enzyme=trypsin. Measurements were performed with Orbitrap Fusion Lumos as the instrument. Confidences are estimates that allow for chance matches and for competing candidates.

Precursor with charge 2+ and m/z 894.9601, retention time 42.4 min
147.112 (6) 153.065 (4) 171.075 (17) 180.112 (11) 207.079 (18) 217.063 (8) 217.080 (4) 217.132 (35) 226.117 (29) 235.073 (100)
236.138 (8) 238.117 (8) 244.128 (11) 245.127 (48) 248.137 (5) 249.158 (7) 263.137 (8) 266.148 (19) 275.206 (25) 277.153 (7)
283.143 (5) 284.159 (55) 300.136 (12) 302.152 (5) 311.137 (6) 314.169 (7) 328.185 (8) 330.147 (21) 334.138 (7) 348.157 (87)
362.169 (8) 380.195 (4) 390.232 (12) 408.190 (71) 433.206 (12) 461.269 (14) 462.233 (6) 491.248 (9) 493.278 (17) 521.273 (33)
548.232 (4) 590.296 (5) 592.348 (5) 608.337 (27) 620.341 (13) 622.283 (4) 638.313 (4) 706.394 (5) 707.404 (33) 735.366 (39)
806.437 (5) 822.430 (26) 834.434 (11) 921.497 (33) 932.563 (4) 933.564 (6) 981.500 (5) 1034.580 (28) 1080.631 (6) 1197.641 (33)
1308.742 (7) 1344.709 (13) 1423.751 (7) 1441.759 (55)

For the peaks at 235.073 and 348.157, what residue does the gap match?
Between the peaks lies a gap of 113.084, matching leucine or isoleucine (L/I), for which the residue mass is 113.084.

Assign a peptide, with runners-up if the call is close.
M(ox)SLPFYIVDVFADKK 0.99

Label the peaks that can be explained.
147.112 y1+
171.075 b2-CH4SO+
207.079 a2+
217.063 b2-H2O+
217.132 PF-CO internal
235.073 b2+
244.128 DK internal
245.127 PF internal
249.158 YI-CO internal
275.206 y2+
277.153 YI internal
283.143 FY-CO internal
284.159 b3-CH4SO+
311.137 FY internal
314.169 VDV internal
328.185 IVD internal
330.147 b3-H2O+
334.138 FAD internal
348.157 b3+
362.169 DVF internal
390.232 y3+
408.190 PFY internal
433.206 DVFA internal
461.269 y4+
462.233 FADK internal
491.248 YIVD internal
521.273 LPFY internal
608.337 y5+
620.341 PFYIV internal
707.404 y6+
735.366 PFYIVD internal
822.430 y7+
921.497 y8+
1034.580 y9+
1197.641 y10+
1344.709 y11+
1423.751 y12-H2O+
1441.759 y12+

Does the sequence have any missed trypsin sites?
1, after K14.

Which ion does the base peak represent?
Identity of m/z 235.073: b2+ - the first 2 residues (MS), charge 1+.

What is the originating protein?
Phenazine biosynthesis protein PhzF family (Fjoh_2247, A5FHN5), residues 1 to 15.

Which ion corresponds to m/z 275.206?
The peak at m/z 275.206 belongs to y2+, i.e. the last 2 residues (KK), charge 1+.